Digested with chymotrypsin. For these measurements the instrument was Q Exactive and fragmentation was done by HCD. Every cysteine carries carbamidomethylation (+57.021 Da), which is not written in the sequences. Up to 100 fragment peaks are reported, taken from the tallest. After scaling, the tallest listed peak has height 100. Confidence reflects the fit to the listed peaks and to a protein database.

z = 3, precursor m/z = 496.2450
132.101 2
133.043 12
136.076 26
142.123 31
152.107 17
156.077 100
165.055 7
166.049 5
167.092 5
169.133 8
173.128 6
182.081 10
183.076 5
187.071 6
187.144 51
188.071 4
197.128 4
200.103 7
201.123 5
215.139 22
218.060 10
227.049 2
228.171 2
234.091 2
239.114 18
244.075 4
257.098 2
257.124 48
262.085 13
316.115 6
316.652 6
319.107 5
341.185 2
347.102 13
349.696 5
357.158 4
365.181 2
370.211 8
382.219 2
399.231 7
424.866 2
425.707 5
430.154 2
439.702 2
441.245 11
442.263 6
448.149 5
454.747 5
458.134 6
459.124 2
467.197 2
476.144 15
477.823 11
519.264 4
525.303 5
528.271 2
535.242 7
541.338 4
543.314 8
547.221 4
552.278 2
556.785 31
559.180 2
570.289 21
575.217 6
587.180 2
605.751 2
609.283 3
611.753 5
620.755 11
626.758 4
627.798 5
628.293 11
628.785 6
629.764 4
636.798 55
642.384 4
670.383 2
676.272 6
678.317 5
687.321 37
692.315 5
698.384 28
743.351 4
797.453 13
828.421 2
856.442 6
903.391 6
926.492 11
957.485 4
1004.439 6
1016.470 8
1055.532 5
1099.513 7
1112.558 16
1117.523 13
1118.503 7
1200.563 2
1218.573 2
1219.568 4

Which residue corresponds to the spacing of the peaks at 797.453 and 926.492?
Subtraction gives 129.039, which matches the residue mass of glutamate (E) (129.043).

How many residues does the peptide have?
Its length is 13 residues.

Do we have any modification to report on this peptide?
None.

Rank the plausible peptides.
LTCGEEVKEAITH - confident, 99%

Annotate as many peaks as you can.
y1 (156.077), y2 (257.124), y3 (370.211), y4 (441.245), y5 (570.289), y6 (698.384), y6(2+) (349.696), y7 (797.453), y7(2+) (399.231), y8 (926.492), y9 (1055.532), y9(2+) (528.271), y10 (1112.558), y10(2+) (556.785), y11(2+) (636.798), y11(3+) (424.866), y12(2+) (687.321), b2 (215.139), b10 (1117.523), y2-H2O (239.114), y5-H2O (552.278), y6-NH3(2+) (341.185), y8-H2O(2+) (454.747), y9-H2O(2+) (519.264), y11-H2O(2+) (627.798), y11-NH3(2+) (628.293), y12-H2O(2+) (678.317), b2-H2O (197.128), b3-H2O (357.158), b10-H2O (1099.513), a2 (187.144), internal-GE (187.071), internal-CG (218.060), internal-VK (228.171), internal-TC-CO (234.091), internal-TC-H2O (244.075), internal-TC (262.085), internal-GEE (316.115), internal-TCG (319.107), internal-CGE (347.102), internal-KEAI (442.263), internal-TCGE (448.149), internal-CGEE (476.144), imm C(cam) (133.043)